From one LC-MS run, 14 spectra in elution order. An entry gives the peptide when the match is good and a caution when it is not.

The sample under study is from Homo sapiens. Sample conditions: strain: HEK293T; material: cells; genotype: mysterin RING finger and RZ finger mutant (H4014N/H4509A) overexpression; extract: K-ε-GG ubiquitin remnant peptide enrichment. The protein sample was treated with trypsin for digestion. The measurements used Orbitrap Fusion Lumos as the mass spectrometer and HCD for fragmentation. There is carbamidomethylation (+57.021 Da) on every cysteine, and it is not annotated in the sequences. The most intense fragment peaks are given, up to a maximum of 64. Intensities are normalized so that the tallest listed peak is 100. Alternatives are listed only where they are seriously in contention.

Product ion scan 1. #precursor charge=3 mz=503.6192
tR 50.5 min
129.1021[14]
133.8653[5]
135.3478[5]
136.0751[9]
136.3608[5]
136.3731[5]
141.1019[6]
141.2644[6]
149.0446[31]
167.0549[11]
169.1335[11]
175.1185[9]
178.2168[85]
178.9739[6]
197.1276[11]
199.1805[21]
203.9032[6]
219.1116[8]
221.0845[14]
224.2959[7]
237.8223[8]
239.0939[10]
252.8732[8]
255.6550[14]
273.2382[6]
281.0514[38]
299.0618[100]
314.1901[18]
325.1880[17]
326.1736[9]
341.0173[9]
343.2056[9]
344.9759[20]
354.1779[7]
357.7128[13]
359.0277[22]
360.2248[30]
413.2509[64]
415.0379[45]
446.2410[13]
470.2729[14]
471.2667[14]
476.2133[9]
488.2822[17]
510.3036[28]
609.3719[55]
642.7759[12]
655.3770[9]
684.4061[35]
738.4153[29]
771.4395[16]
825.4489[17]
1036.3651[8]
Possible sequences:
1. K[+114.0429]AVPVESPVQK[+114.0429]V	highly likely, 85%
From protein: Adenosine 3'-phospho 5'-phosphosulfate transporter 1 (SLC35B2, Q8TB61)
Measured neutral mass: 1507.836 Da
Explained peaks:
129.1021[14] [?]
133.8653[5] [?]
135.3478[5] [?]
136.0751[9] [?]
136.3608[5] [?]
136.3731[5] [?]
141.1019[6] [?]
141.2644[6] [?]
149.0446[31] [?]
167.0549[11] [?]
169.1335[11] [?]
175.1185[9] [?]
178.2168[85] [?]
178.9739[6] [?]
197.1276[11] [?]
199.1805[21] [?]
203.9032[6] [?]
219.1116[8] [?]
221.0845[14] [?]
224.2959[7] [?]
237.8223[8] [?]
239.0939[10] [?]
252.8732[8] [?]
255.6550[14] [b4^2]
273.2382[6] [?]
281.0514[38] [?]
299.0618[100] [?]
314.1901[18] [?]
325.1880[17] [internal PVQ]
326.1736[9] [internal PVE]
341.0173[9] [?]
343.2056[9] [?]
344.9759[20] [?]
354.1779[7] [?]
357.7128[13] [?]
359.0277[22] [?]
360.2248[30] [y2]
413.2509[64] [b3]
415.0379[45] [?]
446.2410[13] [?]
470.2729[14] [y3-H2O]
471.2667[14] [?]
476.2133[9] [?]
488.2822[17] [y3]
510.3036[28] [b4]
609.3719[55] [b5]
642.7759[12] [?]
655.3770[9] [?]
684.4061[35] [y5]
738.4153[29] [b6]
771.4395[16] [y6]
825.4489[17] [b7]
1036.3651[8] [?]

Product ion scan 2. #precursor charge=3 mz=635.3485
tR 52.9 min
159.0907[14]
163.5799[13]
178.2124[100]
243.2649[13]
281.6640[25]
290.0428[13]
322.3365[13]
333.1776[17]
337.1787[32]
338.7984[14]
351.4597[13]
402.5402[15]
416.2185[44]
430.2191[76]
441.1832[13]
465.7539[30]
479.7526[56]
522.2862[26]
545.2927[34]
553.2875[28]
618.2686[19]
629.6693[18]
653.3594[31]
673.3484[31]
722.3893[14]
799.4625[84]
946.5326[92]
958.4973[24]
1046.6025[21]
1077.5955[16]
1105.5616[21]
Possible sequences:
1. PGRPHQWVFPK[+114.0429]DVVK	more likely than not, 65%
2. PGRPHQWVFPKDVVK[+114.0429]	less likely, 25%
Too few site-determining ions to place the modification firmly.
From protein: E3 ubiquitin-protein ligase RNF213 (RNF213, Q63HN8)
Measured neutral mass: 1903.024 Da
Explained peaks (top candidate):
159.0907[14] [imm(W)]
163.5799[13] [?]
178.2124[100] [?]
243.2649[13] [?]
281.6640[25] [?]
290.0428[13] [?]
322.3365[13] [?]
333.1776[17] [?]
337.1787[32] [b6^2]
338.7984[14] [?]
351.4597[13] [?]
402.5402[15] [?]
416.2185[44] [?]
430.2191[76] [b7^2]
441.1832[13] [?]
465.7539[30] [?]
479.7526[56] [b8^2]
522.2862[26] [?]
545.2927[34] [b5]
553.2875[28] [b9^2]
618.2686[19] [?]
629.6693[18] [p-NH3^3]
653.3594[31] [internal PK[+114.0429]DVV]
673.3484[31] [b6]
722.3893[14] [?]
799.4625[84] [y6]
946.5326[92] [y7]
958.4973[24] [b8]
1046.6025[21] [?]
1077.5955[16] [?]
1105.5616[21] [b9]

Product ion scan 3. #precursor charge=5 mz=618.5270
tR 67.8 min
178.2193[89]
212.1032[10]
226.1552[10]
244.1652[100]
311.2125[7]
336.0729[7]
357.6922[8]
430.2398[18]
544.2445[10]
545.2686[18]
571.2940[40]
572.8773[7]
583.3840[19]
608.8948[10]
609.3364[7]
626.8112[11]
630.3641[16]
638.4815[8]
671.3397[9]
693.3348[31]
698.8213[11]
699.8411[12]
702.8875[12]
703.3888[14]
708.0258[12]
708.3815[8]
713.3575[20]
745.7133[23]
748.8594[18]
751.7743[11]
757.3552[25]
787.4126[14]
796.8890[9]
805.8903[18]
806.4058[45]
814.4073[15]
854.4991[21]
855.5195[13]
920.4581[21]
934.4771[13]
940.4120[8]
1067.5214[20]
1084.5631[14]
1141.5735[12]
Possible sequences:
1. KLLLDPSSPPTK[+114.0429]ALN[+0.9840]GAEPNYHSLPSAR	highly likely, 90%
From protein: Ragulator complex protein LAMTOR1 (LAMTOR1, Q6IAA8)
Measured neutral mass: 3087.599 Da
Explained peaks:
178.2193[89] [?]
212.1032[10] [?]
226.1552[10] [?]
244.1652[100] [?]
311.2125[7] [?]
336.0729[7] [?]
357.6922[8] [?]
430.2398[18] [y4]
544.2445[10] [?]
545.2686[18] [?]
571.2940[40] [y10^2]
572.8773[7] [?]
583.3840[19] [b5]
608.8948[10] [?]
609.3364[7] [internal PPTK[+114.0429]A]
626.8112[11] [y11-H2O^2]
630.3641[16] [y6]
638.4815[8] [?]
671.3397[9] [y12^2]
693.3348[31] [?]
698.8213[11] [?]
699.8411[12] [y13^2]
702.8875[12] [?]
703.3888[14] [?]
708.0258[12] [?]
708.3815[8] [?]
713.3575[20] [y19^3]
745.7133[23] [y20^3]
748.8594[18] [?]
751.7743[11] [?]
757.3552[25] [y14^2]
787.4126[14] [?]
796.8890[9] [?]
805.8903[18] [?]
806.4058[45] [?]
814.4073[15] [?]
854.4991[21] [b8]
855.5195[13] [?]
920.4581[21] [?]
934.4771[13] [?]
940.4120[8] [?]
1067.5214[20] [?]
1084.5631[14] [?]
1141.5735[12] [y10]

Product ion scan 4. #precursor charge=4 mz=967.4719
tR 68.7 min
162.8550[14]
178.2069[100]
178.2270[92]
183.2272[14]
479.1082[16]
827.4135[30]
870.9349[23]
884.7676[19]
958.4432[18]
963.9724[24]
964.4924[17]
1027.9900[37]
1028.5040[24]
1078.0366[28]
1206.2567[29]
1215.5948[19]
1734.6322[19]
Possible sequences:
1. LHSFESHK[+114.0429]DEIFQVQWSPHNETILASSGTDRR at M+1	about even, 50%
2. LHSFESHK[+114.0429]DEIFQVQ[+0.9840]WSPHNETILASSGTDRR	less likely, 5%
The extra dalton could be deamidation or an isotope peak.
Measured neutral mass: 3865.858 Da (M+1 peak)
Explained peaks (top candidate):
162.8550[14] [?]
178.2069[100] [?]
178.2270[92] [?]
183.2272[14] [?]
479.1082[16] [?]
827.4135[30] [y15^2]
870.9349[23] [y16^2]
884.7676[19] [?]
958.4432[18] [?]
963.9724[24] [y17^2]
964.4924[17] [?]
1027.9900[37] [y18^2]
1028.5040[24] [?]
1078.0366[28] [?]
1206.2567[29] [?]
1215.5948[19] [?]
1734.6322[19] [?]

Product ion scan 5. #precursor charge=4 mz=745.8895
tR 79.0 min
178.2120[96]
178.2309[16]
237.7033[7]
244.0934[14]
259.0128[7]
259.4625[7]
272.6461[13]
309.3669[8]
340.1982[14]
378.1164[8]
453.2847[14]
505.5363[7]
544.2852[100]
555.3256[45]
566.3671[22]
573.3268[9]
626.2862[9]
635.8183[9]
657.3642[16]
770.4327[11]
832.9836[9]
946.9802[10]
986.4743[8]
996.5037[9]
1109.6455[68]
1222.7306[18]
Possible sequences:
1. DQQK[+114.0429]DAEAEGLSGTTLLPK[+114.0429]LIPSGAGR	less likely, 30%
Measured neutral mass: 2979.529 Da
Explained peaks:
178.2120[96] [?]
178.2309[16] [?]
237.7033[7] [?]
244.0934[14] [b2]
259.0128[7] [?]
259.4625[7] [?]
272.6461[13] [y6^2]
309.3669[8] [?]
340.1982[14] [internal PK[+114.0429]]
378.1164[8] [?]
453.2847[14] [internal LPK[+114.0429]]
505.5363[7] [?]
544.2852[100] [y6]
555.3256[45] [y10^2]
566.3671[22] [internal LLPK[+114.0429]]
573.3268[9] [?]
626.2862[9] [?]
635.8183[9] [?]
657.3642[16] [y7]
770.4327[11] [?]
832.9836[9] [?]
946.9802[10] [?]
986.4743[8] [?]
996.5037[9] [?]
1109.6455[68] [y10]
1222.7306[18] [y11]

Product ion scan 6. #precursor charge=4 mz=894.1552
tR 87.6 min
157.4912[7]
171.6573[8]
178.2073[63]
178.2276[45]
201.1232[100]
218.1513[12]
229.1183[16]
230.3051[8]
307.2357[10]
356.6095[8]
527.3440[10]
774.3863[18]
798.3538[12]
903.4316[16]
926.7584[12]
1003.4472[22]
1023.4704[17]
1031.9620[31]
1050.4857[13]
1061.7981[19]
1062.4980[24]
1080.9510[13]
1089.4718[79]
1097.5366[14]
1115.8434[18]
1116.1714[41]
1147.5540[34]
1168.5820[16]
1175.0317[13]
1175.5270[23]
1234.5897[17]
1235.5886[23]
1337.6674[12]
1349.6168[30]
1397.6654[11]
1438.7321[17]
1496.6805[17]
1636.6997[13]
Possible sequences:
1. DIYDKYGK[+114.0429]EGLN[+0.9840]GGGGGGSHFDSPFEFGFTFR	highly likely, 90%
From protein: DnaJ homolog subfamily B member 6 (DNAJB6, O75190)
Measured neutral mass: 3572.592 Da
Explained peaks:
157.4912[7] [?]
171.6573[8] [?]
178.2073[63] [?]
178.2276[45] [?]
201.1232[100] [a2]
218.1513[12] [?]
229.1183[16] [b2]
230.3051[8] [?]
307.2357[10] [?]
356.6095[8] [?]
527.3440[10] [?]
774.3863[18] [y6]
798.3538[12] [b6]
903.4316[16] [y7]
926.7584[12] [?]
1003.4472[22] [y19^2]
1023.4704[17] [?]
1031.9620[31] [y20^2]
1050.4857[13] [y8]
1061.7981[19] [?]
1062.4980[24] [?]
1080.9510[13] [y21-NH3^2]
1089.4718[79] [y21^2]
1097.5366[14] [b8]
1115.8434[18] [y30^3]
1116.1714[41] [y30^3 M+1]
1147.5540[34] [y9]
1168.5820[16] [?]
1175.0317[13] [?]
1175.5270[23] [?]
1234.5897[17] [y10]
1235.5886[23] [y10 M+1]
1337.6674[12] [?]
1349.6168[30] [y11]
1397.6654[11] [?]
1438.7321[17] [?]
1496.6805[17] [y12]
1636.6997[13] [?]

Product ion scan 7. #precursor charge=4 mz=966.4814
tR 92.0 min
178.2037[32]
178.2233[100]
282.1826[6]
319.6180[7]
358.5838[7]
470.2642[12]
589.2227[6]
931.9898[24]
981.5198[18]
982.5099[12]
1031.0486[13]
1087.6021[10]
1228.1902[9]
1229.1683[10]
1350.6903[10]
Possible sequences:
1. INSNYEFCDTYPAIIVVPTSVKDDDLSK[+114.0429]VAAFR at M+1	about even, 40%
2. INSNYEFCDTYPAIIVVPTSVK[+114.0429]DDDLSKVAAFR at M+1	less likely, 20%
Too few site-determining ions to place the modification firmly.
Measured neutral mass: 3861.896 Da (M+1 peak)
Explained peaks (top candidate):
178.2037[32] [?]
178.2233[100] [?]
282.1826[6] [internal PAI]
319.6180[7] [?]
358.5838[7] [?]
470.2642[12] [?]
589.2227[6] [?]
931.9898[24] [y16^2]
981.5198[18] [y17^2]
982.5099[12] [?]
1031.0486[13] [y18^2]
1087.6021[10] [y19^2]
1228.1902[9] [y22^2]
1229.1683[10] [?]
1350.6903[10] [y11]

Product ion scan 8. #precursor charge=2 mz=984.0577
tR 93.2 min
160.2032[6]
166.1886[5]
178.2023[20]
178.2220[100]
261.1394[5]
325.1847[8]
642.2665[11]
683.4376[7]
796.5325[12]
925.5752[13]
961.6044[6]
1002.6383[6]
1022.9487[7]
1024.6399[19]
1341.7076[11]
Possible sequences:
1. ILTK[+114.0429]LLEVSDDPQVLAV	highly likely, 85%
From protein: V-type proton ATPase subunit H (ATP6V1H, Q9UI12)
Measured neutral mass: 1966.101 Da
Termini: one end was not made by the enzyme
Explained peaks:
160.2032[6] [?]
166.1886[5] [?]
178.2023[20] [?]
178.2220[100] [?]
261.1394[5] [?]
325.1847[8] [internal PQV]
642.2665[11] [?]
683.4376[7] [b5]
796.5325[12] [b6]
925.5752[13] [b7]
961.6044[6] [?]
1002.6383[6] [?]
1022.9487[7] [?]
1024.6399[19] [b8]
1341.7076[11] [b11]

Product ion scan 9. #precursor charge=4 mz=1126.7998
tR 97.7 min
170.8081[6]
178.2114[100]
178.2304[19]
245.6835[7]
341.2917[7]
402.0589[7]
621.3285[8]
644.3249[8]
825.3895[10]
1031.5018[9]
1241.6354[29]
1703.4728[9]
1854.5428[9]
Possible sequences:
1. ISPEDTHLAVSQPLTEMFTSSFCK[+114.0429]NDVLPLSNSVPEDVGK at M+1	about even, 60%
Measured neutral mass: 4503.170 Da (M+1 peak)
Explained peaks:
170.8081[6] [?]
178.2114[100] [?]
178.2304[19] [?]
245.6835[7] [?]
341.2917[7] [?]
402.0589[7] [?]
621.3285[8] [y12^2]
644.3249[8] [y6]
825.3895[10] [?]
1031.5018[9] [y10]
1241.6354[29] [y12]
1703.4728[9] [?]
1854.5428[9] [?]

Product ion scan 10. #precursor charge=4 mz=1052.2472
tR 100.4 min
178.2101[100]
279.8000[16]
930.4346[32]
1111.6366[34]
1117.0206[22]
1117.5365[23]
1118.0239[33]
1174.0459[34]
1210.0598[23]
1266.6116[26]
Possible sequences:
1. IEK[+114.0429]ATDGSLQSEDWALNMEICDIINETEEGPKDALR at M+1	about even, 55%
Measured neutral mass: 4204.960 Da (M+1 peak)
Explained peaks:
178.2101[100] [?]
279.8000[16] [?]
930.4346[32] [y16^2]
1111.6366[34] [?]
1117.0206[22] [b19^2]
1117.5365[23] [?]
1118.0239[33] [?]
1174.0459[34] [y20^2]
1210.0598[23] [?]
1266.6116[26] [?]

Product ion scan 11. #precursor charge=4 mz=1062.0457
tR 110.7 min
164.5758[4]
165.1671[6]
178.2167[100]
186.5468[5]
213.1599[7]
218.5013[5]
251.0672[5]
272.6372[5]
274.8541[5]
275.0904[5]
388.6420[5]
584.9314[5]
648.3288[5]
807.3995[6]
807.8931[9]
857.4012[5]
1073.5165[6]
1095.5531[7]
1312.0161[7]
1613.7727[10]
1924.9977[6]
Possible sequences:
1. LVVTNLDKLHTALSELCFSINYVPNMVVWEHTFTPR at M+1	less likely, 30%
2. LVVTN[+0.9840]LDKLHTALSELCFSINYVPNMVVWEHTFTPR	less likely, 15%
3. LVVTNLDKLHTALSELCFSIN[+0.9840]YVPNMVVWEHTFTPR	less likely, 10%
The extra dalton could be deamidation or an isotope peak.
Measured neutral mass: 4244.154 Da (M+1 peak)
Explained peaks (top candidate):
164.5758[4] [?]
165.1671[6] [?]
178.2167[100] [?]
186.5468[5] [?]
213.1599[7] [b2]
218.5013[5] [?]
251.0672[5] [?]
272.6372[5] [?]
274.8541[5] [?]
275.0904[5] [?]
388.6420[5] [?]
584.9314[5] [?]
648.3288[5] [?]
807.3995[6] [y13^2]
807.8931[9] [?]
857.4012[5] [?]
1073.5165[6] [y8]
1095.5531[7] [y18^2]
1312.0161[7] [?]
1613.7727[10] [?]
1924.9977[6] [?]

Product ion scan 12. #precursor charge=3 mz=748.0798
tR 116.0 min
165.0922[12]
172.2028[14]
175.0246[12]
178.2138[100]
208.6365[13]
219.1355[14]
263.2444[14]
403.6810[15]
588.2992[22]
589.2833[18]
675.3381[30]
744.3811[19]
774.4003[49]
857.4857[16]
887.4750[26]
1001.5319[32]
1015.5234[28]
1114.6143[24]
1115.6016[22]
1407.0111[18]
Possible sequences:
1. HW[+3.9949]LFGVLSGLIQIVSPENTK	less likely, 35%
Measured neutral mass: 2241.218 Da
Explained peaks:
165.0922[12] [?]
172.2028[14] [?]
175.0246[12] [?]
178.2138[100] [?]
208.6365[13] [?]
219.1355[14] [?]
263.2444[14] [?]
403.6810[15] [?]
588.2992[22] [b4]
589.2833[18] [?]
675.3381[30] [y6]
744.3811[19] [b6]
774.4003[49] [y7]
857.4857[16] [b7]
887.4750[26] [y8]
1001.5319[32] [b9]
1015.5234[28] [y9]
1114.6143[24] [b10]
1115.6016[22] [?]
1407.0111[18] [?]

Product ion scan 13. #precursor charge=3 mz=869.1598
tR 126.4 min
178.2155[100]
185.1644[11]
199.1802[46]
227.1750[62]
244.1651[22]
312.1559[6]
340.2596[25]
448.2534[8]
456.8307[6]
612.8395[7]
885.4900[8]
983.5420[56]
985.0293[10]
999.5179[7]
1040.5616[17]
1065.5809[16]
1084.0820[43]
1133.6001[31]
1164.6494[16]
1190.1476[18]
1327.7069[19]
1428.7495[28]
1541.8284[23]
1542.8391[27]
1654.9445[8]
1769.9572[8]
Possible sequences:
1. LLIVSNPVDILTYVAW[+31.9898]KISGFPK	highly likely, 85%
From protein: L-lactate dehydrogenase A chain (LDHA, P00338)
Measured neutral mass: 2604.458 Da
Explained peaks:
178.2155[100] [?]
185.1644[11] [?]
199.1802[46] [a2]
227.1750[62] [b2]
244.1651[22] [y2]
312.1559[6] [internal PVD]
340.2596[25] [b3]
448.2534[8] [y4]
456.8307[6] [?]
612.8395[7] [?]
885.4900[8] [y15^2]
983.5420[56] [y17^2]
985.0293[10] [?]
999.5179[7] [?]
1040.5616[17] [y18^2]
1065.5809[16] [y9]
1084.0820[43] [y19^2]
1133.6001[31] [y20^2]
1164.6494[16] [y10]
1190.1476[18] [y21^2]
1327.7069[19] [y11]
1428.7495[28] [y12]
1541.8284[23] [y13]
1542.8391[27] [y13 M+1]
1654.9445[8] [y14]
1769.9572[8] [y15]

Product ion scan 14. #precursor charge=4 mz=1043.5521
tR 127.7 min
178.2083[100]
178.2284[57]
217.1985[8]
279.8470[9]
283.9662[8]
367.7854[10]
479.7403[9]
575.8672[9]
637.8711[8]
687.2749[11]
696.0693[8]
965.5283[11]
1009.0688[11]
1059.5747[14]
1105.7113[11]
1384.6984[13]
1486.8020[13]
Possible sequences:
1. LVEGTINPGETCLIIEDVVTSGSSVLETVEVLQK[+114.0429]EGLK at M+1	about even, 50%
2. LVEGTINPGETCLIIEDVVTSGSSVLETVEVLQKEGLK[+114.0429] at M+1	less likely, 10%
Too few site-determining ions to place the modification firmly.
Measured neutral mass: 4170.179 Da (M+1 peak)
Explained peaks (top candidate):
178.2083[100] [?]
178.2284[57] [?]
217.1985[8] [?]
279.8470[9] [?]
283.9662[8] [?]
367.7854[10] [?]
479.7403[9] [?]
575.8672[9] [?]
637.8711[8] [?]
687.2749[11] [?]
696.0693[8] [?]
965.5283[11] [y17^2]
1009.0688[11] [?]
1059.5747[14] [y19^2]
1105.7113[11] [?]
1384.6984[13] [b13]
1486.8020[13] [y12]